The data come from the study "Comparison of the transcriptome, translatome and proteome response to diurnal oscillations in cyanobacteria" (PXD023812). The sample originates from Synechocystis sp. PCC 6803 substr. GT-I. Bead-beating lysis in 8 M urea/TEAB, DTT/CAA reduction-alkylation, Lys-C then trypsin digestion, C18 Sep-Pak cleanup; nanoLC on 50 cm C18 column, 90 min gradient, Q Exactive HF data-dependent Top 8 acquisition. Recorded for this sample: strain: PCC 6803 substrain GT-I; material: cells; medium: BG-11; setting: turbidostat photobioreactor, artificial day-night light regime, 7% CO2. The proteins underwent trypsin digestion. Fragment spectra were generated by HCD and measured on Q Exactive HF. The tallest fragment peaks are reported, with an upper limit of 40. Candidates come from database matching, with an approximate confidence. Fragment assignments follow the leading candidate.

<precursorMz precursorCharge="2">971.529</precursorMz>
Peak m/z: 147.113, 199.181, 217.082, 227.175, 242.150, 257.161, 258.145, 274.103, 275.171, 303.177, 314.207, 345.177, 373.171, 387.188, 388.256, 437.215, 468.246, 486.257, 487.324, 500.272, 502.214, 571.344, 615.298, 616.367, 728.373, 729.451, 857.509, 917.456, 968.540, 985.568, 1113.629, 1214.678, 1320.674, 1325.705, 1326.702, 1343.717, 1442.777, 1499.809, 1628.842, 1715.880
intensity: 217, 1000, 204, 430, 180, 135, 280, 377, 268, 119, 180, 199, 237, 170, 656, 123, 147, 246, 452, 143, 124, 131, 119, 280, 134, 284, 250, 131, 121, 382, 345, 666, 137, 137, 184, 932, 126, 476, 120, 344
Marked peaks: a2 at 199.181; y11 at 1343.717; y10 at 1214.678; y3 at 388.256; y13 at 1499.809; y4 at 487.324; b2 at 227.175; y8 at 985.568; internal-SEG at 274.103; y9 at 1113.629; y15 at 1715.880; y6 at 729.451; y5 at 616.367; y2-NH3 at 258.145; y2 at 275.171; y7 at 857.509; internal-SEGV at 373.171; y1 at 147.113; internal-SE at 217.082; b12 at 1326.702; b3 at 314.207; internal-QL at 242.150; internal-ISEG at 387.188; b5 at 500.272; y11-H2O at 1325.705; y2-H2O at 257.161; y12 at 1442.777; y8-NH3 at 968.540; y14 at 1628.842
Best hit: IISEGVETQQQLEVLQK (confidence 99%)
PTMs: none
Monoisotopic mass: 1941.0419 Da
Explained intensity: 86%
Cleavages seen: 15 of 16
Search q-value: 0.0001
Protein's organism: Synechocystis sp.
Order taken from the database: none